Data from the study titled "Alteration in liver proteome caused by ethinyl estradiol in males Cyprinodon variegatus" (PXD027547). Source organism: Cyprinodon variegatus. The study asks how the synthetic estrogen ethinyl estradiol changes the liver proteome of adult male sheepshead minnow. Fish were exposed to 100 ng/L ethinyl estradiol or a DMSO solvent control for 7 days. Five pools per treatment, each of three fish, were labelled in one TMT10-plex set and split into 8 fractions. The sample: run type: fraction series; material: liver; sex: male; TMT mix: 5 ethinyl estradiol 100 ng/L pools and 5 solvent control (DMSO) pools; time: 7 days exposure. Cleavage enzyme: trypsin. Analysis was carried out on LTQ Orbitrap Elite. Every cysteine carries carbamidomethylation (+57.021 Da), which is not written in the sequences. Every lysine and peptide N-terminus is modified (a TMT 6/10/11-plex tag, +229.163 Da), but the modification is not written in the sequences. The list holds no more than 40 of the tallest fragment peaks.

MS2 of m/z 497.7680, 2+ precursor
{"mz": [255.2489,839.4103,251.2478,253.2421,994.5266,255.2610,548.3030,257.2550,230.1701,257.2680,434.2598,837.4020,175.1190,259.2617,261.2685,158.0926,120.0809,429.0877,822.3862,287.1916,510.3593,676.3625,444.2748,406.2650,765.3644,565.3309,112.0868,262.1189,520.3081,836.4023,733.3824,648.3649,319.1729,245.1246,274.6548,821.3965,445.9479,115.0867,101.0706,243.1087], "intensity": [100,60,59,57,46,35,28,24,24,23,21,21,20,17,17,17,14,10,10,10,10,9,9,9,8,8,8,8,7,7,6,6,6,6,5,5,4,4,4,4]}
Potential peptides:
- GFNQGSR (very strong, 99%)
Mods: only the fixed ones | Molecular formula: C39[13C]4H68N13[15N]O13 | Explained intensity: 32% | Protein match: Heterogeneous nuclear ribonucleoprotein A1a (A0A3Q2CX48) | Residues: 208-214 | Order not shown by the fragments: none
What each peak is: 101.0706 = imm(Q) | 112.0868 = imm(R-NH3) | 120.0809 = imm(F) | 158.0926 = y1-NH3 | 175.1190 = y1 | 230.1701 = intact tag | 245.1246 = y2-NH3 | 287.1916 = b1 | 319.1729 = y3 | 406.2650 = a2 | 434.2598 = b2 | 520.3081 = a3 | 548.3030 = b3 | 648.3649 = a4 | 676.3625 = b4 | 733.3824 = b5 | 994.5266 = parent